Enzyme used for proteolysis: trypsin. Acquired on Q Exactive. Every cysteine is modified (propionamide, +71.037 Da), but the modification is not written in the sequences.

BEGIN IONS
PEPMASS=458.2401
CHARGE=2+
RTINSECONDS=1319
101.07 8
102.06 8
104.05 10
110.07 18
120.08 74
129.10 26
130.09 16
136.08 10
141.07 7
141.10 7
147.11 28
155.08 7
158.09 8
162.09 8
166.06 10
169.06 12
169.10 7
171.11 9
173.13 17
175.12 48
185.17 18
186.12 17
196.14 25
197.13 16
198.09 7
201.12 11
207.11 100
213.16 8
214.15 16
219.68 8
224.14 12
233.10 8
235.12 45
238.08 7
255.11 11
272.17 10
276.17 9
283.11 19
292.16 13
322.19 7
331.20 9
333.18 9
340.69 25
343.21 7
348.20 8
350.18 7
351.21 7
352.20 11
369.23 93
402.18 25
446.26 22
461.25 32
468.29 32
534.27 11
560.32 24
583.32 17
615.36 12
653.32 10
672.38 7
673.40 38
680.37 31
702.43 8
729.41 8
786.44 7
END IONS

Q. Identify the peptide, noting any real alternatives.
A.
#1 EGGGFVPPR 0.99

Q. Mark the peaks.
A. 369.23 (y3) | 120.08 (F immonium) | 175.12 (y1) | 468.29 (y4) | 283.11 (b4-18) | 169.06 (b2-18) | 615.36 (y5) | 352.20 (y3-17) | 272.17 (y2) | 102.06 (a1) | 729.41 (y7) | 158.09 (y1-17) | 672.38 (y6) | 351.21 (y3-18)